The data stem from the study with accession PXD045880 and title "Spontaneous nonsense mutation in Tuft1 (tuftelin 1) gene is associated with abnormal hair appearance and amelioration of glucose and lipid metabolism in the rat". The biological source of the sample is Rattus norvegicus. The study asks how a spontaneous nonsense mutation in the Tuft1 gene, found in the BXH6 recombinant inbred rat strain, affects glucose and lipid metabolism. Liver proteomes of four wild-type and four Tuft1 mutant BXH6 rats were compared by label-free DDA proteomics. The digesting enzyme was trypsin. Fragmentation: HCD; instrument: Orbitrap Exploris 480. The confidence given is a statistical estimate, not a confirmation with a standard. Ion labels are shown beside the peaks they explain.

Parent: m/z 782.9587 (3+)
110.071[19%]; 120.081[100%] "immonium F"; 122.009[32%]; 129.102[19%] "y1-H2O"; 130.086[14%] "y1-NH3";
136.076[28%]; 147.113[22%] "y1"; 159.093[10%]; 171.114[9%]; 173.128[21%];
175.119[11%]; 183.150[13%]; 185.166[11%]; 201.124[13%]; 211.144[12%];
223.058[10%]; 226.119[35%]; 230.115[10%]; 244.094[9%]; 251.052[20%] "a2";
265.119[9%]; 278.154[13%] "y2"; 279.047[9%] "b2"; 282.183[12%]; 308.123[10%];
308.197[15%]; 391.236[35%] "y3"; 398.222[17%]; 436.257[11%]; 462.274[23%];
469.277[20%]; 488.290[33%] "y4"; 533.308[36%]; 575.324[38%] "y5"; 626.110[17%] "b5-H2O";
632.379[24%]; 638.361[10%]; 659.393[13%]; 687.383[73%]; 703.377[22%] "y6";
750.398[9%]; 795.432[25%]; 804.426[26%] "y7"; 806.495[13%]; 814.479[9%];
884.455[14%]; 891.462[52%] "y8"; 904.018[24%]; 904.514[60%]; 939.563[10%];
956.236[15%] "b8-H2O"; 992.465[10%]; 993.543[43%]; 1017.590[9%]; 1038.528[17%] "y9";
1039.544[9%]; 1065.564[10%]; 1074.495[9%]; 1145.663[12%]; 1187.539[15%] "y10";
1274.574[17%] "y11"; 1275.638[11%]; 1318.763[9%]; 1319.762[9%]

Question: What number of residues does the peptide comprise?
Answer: The peptide has 20 residues.

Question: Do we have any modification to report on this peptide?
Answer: Yes, record methylthio (MMTS) blocking on C2, methylthio (MMTS) blocking on C3 and methylthio (MMTS) blocking on C11.

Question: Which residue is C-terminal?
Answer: Residue: lysine (K).

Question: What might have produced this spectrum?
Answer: EC(mmts)C(mmts)DTQDSVSC(mmts)FSTQSPLMK
How sure: high

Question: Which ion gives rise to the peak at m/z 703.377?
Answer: m/z 703.377 is assigned as y6, that is, the last 6 residues (QSPLMK), charge 1+.

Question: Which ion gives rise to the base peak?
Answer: The ion observed at m/z 120.081 is immonium F. It represents the immonium ion of phenylalanine.